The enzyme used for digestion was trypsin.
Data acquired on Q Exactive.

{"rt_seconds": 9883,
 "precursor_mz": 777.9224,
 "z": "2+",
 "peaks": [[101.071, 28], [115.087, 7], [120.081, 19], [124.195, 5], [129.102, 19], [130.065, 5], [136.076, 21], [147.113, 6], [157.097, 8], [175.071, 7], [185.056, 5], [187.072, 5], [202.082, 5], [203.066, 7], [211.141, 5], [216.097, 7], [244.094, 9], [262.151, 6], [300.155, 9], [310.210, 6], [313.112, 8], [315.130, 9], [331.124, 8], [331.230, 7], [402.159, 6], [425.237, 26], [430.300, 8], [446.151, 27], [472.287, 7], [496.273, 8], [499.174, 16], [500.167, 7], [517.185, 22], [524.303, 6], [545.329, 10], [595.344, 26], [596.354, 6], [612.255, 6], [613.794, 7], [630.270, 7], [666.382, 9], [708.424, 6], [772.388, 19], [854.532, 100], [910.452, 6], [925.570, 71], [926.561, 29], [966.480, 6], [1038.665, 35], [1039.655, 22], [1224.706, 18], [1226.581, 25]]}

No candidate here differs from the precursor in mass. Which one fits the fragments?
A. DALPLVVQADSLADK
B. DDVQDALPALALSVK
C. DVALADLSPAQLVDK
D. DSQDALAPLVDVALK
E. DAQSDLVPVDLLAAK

Answer D: DSQDALAPLVDVALK.

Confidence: 99%
Peak identities: 147.113 [y1], 331.230 [y3], 430.300 [y4], 545.329 [y5], 854.532 [y8], 925.570 [y9], 1038.665 [y10], 1224.706 [y12], 203.066 [b2], 331.124 [b3], 446.151 [b4], 517.185 [b5], 630.270 [b6], 129.102 [y1-H2O], 185.056 [b2-H2O], 313.112 [b3-H2O], 499.174 [b5-H2O], 500.167 [b5-NH3], 612.255 [b6-H2O], 175.071 [a2], 187.072 [internal-DA], 216.097 [internal-SQ], 244.094 [internal-QD], 300.155 [internal-DAL], 310.210 [internal-PLV], 315.130 [internal-QDA], 402.159 [internal-SQDA], 425.237 [internal-PLVD], 524.303 [internal-PLVDV], 595.344 [internal-PLVDVA], 101.071 [imm(Q)]